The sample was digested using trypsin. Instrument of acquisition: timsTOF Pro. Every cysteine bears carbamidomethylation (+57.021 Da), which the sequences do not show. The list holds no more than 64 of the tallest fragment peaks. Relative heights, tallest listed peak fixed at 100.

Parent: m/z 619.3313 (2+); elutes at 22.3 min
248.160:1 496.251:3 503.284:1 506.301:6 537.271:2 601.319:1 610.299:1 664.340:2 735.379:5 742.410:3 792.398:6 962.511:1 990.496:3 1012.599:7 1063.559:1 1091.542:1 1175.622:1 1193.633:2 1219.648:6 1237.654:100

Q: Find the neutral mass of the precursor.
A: 1236.648 Da, i.e. (m/z − 1.00728) × 2.

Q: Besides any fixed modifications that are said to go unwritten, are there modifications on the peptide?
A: Yes; cyclisation to pyroglutamate on the N-terminus.

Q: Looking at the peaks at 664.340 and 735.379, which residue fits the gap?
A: Spacing 71.039 -> alanine (A), residue mass 71.037.

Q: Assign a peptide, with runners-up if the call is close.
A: (-17.03)-QDLRPAAGPTTK, probability 99%

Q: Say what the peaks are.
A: 248.160 = y2, 496.251 = b4, 503.284 = y5, 506.301 = y10++, 537.271 = b11-H2O++, 664.340 = b6, 735.379 = b7, 742.410 = y8, 792.398 = b8, 990.496 = b10, 1063.559 = a11, 1091.542 = b11, 1237.654 = parent

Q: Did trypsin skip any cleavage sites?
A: Zero missed sites.

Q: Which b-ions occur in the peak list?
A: b4, b6, b7, b8, b10 and b11.

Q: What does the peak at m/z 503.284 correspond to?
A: The peak at m/z 503.284 is the ion y5, which here means the last 5 residues (GPTTK), charge 1+.